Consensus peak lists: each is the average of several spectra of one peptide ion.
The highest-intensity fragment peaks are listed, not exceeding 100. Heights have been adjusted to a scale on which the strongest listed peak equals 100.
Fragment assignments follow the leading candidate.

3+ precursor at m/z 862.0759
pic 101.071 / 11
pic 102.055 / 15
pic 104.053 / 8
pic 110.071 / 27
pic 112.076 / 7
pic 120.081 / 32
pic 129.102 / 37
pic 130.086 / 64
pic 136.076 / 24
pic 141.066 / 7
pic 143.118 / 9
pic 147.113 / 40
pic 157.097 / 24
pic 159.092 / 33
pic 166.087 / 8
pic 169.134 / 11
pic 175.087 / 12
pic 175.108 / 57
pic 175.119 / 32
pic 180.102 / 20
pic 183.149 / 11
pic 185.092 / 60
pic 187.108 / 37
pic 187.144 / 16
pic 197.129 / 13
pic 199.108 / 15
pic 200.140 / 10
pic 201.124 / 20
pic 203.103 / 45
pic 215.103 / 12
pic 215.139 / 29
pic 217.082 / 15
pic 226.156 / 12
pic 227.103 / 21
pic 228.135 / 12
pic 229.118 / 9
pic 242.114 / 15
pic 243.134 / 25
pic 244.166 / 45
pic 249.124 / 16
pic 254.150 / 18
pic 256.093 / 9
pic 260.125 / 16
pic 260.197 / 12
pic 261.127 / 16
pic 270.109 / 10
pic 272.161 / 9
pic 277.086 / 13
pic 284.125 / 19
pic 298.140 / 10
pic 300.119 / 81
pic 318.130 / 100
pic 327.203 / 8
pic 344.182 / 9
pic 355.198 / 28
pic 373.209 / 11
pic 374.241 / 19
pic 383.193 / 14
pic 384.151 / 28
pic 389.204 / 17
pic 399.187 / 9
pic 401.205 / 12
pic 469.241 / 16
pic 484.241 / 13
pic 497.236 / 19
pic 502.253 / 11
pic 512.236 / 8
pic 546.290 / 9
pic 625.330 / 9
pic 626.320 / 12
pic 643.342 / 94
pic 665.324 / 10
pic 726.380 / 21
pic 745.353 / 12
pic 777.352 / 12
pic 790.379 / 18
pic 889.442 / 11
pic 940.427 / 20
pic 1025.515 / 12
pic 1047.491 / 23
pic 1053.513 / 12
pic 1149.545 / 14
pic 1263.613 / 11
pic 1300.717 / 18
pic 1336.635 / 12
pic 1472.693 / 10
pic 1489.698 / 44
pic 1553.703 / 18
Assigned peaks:
mz,ion
147.113,y1 +K
260.197,y2 +I
374.241,y3 +N
546.290,y5 +GD
643.342,y6 +P
790.379,y7 +M(ox)
889.442,y8 +V
203.103,b2 +TT
318.130,b3 +D
940.427,b9
1053.513,b10 +L
1336.635,b13 +PEG
129.102,y1-H2O
130.086,y1-NH3
625.330,y6-H2O
626.320,y6-NH3
726.380,y7-CH4SO
185.092,b2-H2O
300.119,b3-H2O
399.187,b4-H2O
175.108,a2
1025.515,a10
242.114,int(TGT-H2O)
254.150,int(GTI-H2O)
260.125,int(TGT)
270.109,int(PGD)
272.161,int(GTI)
284.125,int(PEG)
373.209,int(TGTI)
383.193,int(PEGV)
384.151,int(PGDN)
497.236,int(PGDNI)
512.236,int(PEGVE)
102.055,imm E
104.053,imm M
Call: TTDVTGTIELPEGVEMVM(ox)PGDNIK with a sodium ion in place of a proton (+21.982 Da) (unlocalised), very high, 98%

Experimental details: Organism: Escherichia coli. The data were collected using HCD fragmentation.